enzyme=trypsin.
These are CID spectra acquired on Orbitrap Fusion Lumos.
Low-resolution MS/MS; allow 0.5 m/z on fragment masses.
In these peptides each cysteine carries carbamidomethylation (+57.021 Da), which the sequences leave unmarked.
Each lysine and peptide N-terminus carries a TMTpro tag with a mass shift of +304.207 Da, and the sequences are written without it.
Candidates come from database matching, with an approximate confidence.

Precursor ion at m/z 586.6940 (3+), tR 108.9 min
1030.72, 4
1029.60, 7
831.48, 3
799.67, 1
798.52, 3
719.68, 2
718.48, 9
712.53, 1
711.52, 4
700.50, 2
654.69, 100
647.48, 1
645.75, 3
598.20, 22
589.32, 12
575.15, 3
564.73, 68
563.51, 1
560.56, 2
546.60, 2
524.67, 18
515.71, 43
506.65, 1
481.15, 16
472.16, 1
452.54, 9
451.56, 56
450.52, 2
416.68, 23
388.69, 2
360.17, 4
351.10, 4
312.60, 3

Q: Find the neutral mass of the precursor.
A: A neutral mass of 1757.060 Da follows from (m/z − 1.00728) × 3.

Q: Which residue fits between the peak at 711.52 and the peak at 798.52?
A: The interval measures 87.00 and matches serine (S), residue mass 87.03.

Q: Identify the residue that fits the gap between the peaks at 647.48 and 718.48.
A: Spacing 71.00 -> alanine (A), residue mass 71.04.

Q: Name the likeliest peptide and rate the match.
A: AALSALESFLK, 0.99

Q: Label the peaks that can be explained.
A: y1 451.56, y2 564.73, y3 711.52, y4 798.52, b3 560.56, b4 647.48, b5 718.48, b6 831.48, b6^2 416.68, b7^2 481.15, b8^2 524.67, b9^2 598.20, b10^2 654.69, b8-H2O 1029.60, b8-H2O^2 515.71, b9-H2O^2 or b9-NH3^2 589.32, y1+i 452.54, y3+i 712.53, y4+i 799.67, b8-H2O+i 1030.72

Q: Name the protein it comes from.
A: DNA-dependent protein kinase catalytic subunit (PRKDC, P78527), residues 311 to 321.

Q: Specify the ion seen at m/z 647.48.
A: That peak, m/z 647.48, is b4: the first 4 residues (AALS), charge 1+.

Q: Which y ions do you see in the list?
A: y1, y2, y3 and y4.